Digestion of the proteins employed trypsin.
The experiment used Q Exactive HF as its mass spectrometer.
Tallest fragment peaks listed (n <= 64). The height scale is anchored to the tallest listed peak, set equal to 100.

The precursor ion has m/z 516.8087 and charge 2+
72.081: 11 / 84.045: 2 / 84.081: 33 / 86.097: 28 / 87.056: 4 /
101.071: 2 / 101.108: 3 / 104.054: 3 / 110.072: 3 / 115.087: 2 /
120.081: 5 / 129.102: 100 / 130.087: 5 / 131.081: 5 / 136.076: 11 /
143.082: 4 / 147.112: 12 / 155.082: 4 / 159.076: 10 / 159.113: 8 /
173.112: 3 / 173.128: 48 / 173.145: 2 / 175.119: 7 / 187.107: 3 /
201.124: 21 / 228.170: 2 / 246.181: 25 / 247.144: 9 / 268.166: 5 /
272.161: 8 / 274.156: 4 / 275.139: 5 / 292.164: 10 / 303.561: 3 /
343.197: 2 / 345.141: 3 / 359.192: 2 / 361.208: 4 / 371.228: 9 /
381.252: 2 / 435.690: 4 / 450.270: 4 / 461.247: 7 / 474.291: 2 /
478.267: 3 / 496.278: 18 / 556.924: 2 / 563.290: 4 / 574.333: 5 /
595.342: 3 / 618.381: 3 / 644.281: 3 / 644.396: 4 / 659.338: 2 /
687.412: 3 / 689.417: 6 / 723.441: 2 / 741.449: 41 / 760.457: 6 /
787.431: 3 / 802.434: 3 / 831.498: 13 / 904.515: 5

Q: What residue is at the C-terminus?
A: K (lysine).

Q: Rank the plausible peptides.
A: KYPGILDVK 0.99

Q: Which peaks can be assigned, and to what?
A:
72.081 → imm. V
84.081 → imm. K-17
86.097 → imm. L/I
101.108 → a1
129.102 → y1-18
130.087 → y1-17
136.076 → imm. Y
147.112 → y1
228.170 → y2-18
246.181 → y2
268.166 → int PGI
274.156 → b2-18
275.139 → b2-17
292.164 → b2
343.197 → y3-18
361.208 → y3
371.228 → y7(2+)
381.252 → int PGIL
474.291 → y4
496.278 → int PGILD
595.342 → int PGILDV
644.396 → y6
723.441 → y7-18
741.449 → y7
787.431 → b7
904.515 → y8
Apparently also in the isolation window: SAADLISQAR (2+, m/z 516.28): b2 159.076, y1 175.119, b4 345.141, y4 461.247, y5 574.333, y6 687.412